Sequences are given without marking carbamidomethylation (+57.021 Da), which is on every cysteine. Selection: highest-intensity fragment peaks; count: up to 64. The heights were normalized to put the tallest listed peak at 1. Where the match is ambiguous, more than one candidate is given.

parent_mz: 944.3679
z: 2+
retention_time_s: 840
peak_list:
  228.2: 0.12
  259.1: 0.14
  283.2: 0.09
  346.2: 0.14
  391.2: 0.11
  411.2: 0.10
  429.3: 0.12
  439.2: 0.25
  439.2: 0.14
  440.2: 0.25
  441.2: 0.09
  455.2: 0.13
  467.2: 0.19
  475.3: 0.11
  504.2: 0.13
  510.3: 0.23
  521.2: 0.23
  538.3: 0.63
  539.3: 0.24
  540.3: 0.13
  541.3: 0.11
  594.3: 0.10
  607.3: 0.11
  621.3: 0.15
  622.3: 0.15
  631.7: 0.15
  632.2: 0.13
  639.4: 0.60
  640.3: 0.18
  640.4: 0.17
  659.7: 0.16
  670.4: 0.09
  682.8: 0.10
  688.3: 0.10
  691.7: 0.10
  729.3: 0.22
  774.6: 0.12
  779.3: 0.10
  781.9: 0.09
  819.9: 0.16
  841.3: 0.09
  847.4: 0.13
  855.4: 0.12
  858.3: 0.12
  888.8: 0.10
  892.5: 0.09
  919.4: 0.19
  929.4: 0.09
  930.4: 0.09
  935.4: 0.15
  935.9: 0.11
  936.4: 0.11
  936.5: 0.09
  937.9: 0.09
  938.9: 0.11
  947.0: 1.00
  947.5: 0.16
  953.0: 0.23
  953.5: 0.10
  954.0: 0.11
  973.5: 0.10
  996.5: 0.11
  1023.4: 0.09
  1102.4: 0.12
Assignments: 521.2 is y4 | 779.3 is y6 +EE | 1023.4 is y8 +ED | 439.2 is b3 +FYQ | 538.3 is b4 +V | 639.4 is b5 +T | 259.1 is y2-H2O | 632.2 is y5-H2O | 621.3 is b5-H2O | 622.3 is b5-NH3 | 847.4 is b7-H2O | 283.2 is a2 | 411.2 is a3 | 510.3 is a4 | 935.4 is prec-H2O++ | 539.3 is b4 M+1 | 640.3 is b5 M+1
Putative IDs:
- FYQVTPEEDEEEDEE (0.90)
Elemental formula: C80H110N16O37
Precursor error: -0.3 ppm
Bonds covered: 6 of 14
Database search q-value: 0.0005
Organism: Saccharomyces cerevisiae
Observed mass: 1886.721 Da
Termini: one end was not made by the enzyme
Order taken from the database: F1-Q3, P6-E7, E8-D9, E12-E15

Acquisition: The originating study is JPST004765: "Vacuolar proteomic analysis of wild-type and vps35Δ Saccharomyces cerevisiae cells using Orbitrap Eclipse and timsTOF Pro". The sample originates from Saccharomyces cerevisiae. Sample details: strain: BY4741; material: isolated vacuoles; genotype: vps35 deletion; time: stationary phase. Digest: trypsin. Low-resolution MS/MS; allow 0.5 m/z on fragment masses.